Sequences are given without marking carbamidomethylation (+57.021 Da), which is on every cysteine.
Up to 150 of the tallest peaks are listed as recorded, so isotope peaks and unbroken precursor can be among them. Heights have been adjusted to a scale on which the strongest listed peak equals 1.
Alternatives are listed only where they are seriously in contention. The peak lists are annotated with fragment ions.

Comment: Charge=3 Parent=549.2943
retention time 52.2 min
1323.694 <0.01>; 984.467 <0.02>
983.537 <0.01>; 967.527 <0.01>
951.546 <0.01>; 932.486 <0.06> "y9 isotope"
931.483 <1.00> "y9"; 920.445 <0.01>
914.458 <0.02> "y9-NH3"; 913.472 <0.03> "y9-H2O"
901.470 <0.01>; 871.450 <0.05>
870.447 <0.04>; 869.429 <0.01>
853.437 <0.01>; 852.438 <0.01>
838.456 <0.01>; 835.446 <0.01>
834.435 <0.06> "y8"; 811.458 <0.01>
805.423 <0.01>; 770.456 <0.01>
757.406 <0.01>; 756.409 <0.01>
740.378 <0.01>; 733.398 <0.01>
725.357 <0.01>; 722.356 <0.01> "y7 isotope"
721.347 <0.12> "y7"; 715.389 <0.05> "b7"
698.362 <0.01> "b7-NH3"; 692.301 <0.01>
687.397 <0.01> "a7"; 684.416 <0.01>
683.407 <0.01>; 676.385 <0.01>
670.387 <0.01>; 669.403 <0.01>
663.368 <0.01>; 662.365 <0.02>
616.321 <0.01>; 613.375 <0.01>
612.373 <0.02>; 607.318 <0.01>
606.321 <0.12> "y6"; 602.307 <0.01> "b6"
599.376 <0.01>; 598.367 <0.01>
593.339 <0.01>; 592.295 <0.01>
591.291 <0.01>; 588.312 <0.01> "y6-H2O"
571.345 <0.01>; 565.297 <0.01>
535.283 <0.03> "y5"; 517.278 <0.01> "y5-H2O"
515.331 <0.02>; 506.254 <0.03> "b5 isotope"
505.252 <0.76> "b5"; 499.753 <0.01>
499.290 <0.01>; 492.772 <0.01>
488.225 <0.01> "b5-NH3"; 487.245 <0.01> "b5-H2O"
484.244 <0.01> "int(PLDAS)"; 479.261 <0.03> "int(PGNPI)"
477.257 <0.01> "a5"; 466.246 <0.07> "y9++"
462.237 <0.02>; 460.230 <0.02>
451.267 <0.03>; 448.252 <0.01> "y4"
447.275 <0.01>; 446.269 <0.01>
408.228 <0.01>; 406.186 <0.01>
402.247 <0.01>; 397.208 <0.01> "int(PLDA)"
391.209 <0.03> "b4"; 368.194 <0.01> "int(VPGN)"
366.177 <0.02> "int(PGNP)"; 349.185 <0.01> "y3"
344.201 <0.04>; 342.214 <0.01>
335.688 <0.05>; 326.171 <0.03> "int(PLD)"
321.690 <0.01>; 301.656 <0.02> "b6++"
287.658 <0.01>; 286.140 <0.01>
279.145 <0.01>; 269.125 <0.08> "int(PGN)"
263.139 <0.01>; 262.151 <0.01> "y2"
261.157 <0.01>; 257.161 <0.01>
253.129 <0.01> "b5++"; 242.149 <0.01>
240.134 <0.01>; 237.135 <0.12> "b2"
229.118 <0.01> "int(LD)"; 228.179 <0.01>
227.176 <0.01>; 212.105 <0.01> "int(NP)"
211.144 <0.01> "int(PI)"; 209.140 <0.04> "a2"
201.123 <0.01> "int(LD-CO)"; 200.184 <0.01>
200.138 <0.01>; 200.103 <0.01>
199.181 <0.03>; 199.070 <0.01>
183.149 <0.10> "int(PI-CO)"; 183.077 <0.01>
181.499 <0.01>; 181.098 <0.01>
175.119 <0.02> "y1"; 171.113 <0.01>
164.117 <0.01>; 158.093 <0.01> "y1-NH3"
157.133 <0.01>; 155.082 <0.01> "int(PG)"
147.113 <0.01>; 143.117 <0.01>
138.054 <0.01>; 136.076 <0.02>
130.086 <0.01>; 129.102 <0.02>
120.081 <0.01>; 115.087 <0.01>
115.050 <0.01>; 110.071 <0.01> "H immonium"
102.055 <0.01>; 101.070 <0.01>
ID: HVPGNPIPLDASVSSR - secure
Modifications: none; Formula: C71H116N22O23; Theoretical neutral mass: 1644.8584 Da; Error: +1.6 ppm; Explained intensity: 78%; Cleavages seen: 13 of 15; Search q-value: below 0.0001; Protein's organism: Pisum sativum; Observed mass: 1644.861 Da
Another precursor seems to contribute: KQELLAQTAM(+15.99)LQVR/3 at m/z 548.98, with b2 257.161, y3 402.247, b4 499.290, y4 515.331, b5 612.373, y5 662.365, b6 683.407, y6 733.398

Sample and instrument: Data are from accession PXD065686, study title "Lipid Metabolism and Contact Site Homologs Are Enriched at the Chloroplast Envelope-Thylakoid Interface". Derived from Lathyrus oleraceus. Sample conditions: material: chloroplast membrane fraction; extract: sucrose gradient membrane fraction, in-gel tryptic digest. The protease used was trypsin. Instrument for these spectra: Orbitrap Eclipse.